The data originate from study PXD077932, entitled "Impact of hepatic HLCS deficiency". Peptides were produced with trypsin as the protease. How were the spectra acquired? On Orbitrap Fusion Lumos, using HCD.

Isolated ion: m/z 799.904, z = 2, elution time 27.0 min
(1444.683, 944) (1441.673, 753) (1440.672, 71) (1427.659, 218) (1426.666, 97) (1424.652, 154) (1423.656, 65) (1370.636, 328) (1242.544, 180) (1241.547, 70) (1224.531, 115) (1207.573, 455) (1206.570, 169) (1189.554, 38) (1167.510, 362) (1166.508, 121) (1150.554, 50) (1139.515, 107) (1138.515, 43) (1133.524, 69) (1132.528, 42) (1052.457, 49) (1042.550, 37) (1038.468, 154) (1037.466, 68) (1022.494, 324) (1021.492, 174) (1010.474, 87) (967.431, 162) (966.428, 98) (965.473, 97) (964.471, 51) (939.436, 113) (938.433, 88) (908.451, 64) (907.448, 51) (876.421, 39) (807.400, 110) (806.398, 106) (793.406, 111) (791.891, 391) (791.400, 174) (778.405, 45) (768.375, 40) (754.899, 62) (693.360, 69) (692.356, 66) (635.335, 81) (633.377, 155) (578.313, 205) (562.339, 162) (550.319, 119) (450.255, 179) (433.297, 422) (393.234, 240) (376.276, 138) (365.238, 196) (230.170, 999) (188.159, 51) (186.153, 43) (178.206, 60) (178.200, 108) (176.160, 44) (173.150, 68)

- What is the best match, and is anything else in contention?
  [TMT6plex]-YGQGGNC[Carbamidomethyl]AEGK[TMT6plex]
Posterior probability: 99%

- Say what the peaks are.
  - 230.17: intact tag
- 365.24: a1
- 376.28: y1
- 393.23: b1
- 433.30: y2
- 450.26: b2
- 550.32: a3
- 562.34: y3
- 578.31: b3
- 633.38: y4
- 635.34: b4
- 692.36: b5
- 778.41: a6
- 793.41: y5
- 806.40: b6
- 807.40: b6 13C
- 907.45: y6
- 938.43: a7
- 964.47: y7
- 966.43: b7
- 1021.49: y8
- 1037.47: b8
- 1132.53: y9-NH3
- 1138.52: a9
- 1166.51: b9
- 1189.55: y10-NH3
- 1206.57: y10

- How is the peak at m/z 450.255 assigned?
  The signal at m/z 450.255 is annotated b2: the first 2 residues (YG), charge 1+.

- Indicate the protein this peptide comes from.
  Secernin-3 (Scrn3, Q3TMH2), residues 137 to 147.

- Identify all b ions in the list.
  b1, b2, b3, b4, b5, b6, b7, b8 and b9.

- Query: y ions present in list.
  y1, y2, y3, y4, y5, y6, y7, y8 and y10.